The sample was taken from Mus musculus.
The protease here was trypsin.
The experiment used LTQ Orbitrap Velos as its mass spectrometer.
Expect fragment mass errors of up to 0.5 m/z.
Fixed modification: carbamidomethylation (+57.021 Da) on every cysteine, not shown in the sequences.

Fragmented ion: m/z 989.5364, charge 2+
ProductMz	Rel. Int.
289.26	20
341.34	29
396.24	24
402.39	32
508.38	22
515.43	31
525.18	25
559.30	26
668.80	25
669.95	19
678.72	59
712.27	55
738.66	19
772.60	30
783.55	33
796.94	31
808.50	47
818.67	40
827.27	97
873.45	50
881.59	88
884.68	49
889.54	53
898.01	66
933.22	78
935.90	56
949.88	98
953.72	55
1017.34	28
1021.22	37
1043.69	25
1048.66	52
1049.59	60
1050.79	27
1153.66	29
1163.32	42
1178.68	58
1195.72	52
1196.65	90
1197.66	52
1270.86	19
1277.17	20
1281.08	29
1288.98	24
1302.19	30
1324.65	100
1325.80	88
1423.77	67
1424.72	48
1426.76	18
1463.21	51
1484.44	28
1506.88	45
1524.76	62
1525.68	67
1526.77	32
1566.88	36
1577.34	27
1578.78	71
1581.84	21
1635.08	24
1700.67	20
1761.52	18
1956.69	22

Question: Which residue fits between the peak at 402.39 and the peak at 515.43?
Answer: That is a gap of 113.04, so it matches leucine or isoleucine (L/I) (residue mass 113.08).

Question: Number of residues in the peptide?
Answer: Residue count: 16.

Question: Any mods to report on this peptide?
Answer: Modifications to report: none.

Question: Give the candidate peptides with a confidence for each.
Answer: LPDKTVEFLQEYIINR, very strong

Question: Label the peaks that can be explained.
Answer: y2 (289.26) | y3 (402.39) | y4 (515.43) | y8++ (525.18) | y5 (678.72) | b7 (783.55) | y13++ (827.27) | y14++ (884.68) | y15++ (933.22) | b9 (1043.69) | y8 (1048.66) | b10-H2O (1153.66) | y9 (1195.72) | y10 (1324.65) | y10 isotope (1325.80) | y11 (1423.77) | y11 isotope (1424.72) | y12 (1524.76) | y12 isotope (1525.68) | y13-H2O (1635.08)